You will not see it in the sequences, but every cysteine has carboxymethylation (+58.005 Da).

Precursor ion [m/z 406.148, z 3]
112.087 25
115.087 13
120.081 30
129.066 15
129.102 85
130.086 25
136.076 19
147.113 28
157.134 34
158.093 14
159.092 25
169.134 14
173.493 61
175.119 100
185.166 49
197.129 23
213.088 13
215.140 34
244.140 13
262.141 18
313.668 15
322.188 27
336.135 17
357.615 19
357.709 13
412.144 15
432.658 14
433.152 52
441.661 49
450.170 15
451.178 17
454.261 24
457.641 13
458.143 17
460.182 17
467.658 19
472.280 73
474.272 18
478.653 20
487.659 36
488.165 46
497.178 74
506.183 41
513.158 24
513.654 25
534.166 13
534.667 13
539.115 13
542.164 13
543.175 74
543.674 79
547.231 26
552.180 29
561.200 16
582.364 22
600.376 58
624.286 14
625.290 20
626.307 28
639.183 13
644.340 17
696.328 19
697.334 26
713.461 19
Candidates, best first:
* LECVEPNCR with a calcium ion in place of two protons (+37.947 Da) (unlocalised) (90%)
Observed mass: 1215.422 Da
Assignments: {"175.119": "y1", "543.674": "y8-H2O^2 iso1", "543.175": "y8-H2O^2", "433.152": "y3-NH3", "487.659": "y7^2", "215.140": "a2", "552.180": "y8^2", "547.231": "y4", "112.087": "imm. R-NH3", "478.653": "y7-H2O^2", "357.615": "y5^2", "336.135": "y2", "158.093": "y1-NH3"}

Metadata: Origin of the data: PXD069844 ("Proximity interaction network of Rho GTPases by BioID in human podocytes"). Organism of origin: Homo sapiens. Conditions of this sample: material: immortalized podocytes, streptavidin pulldown; treatment: BioID bait Rac1; genotype: wild type. Cleaved with trypsin. Instrument used: Orbitrap Fusion.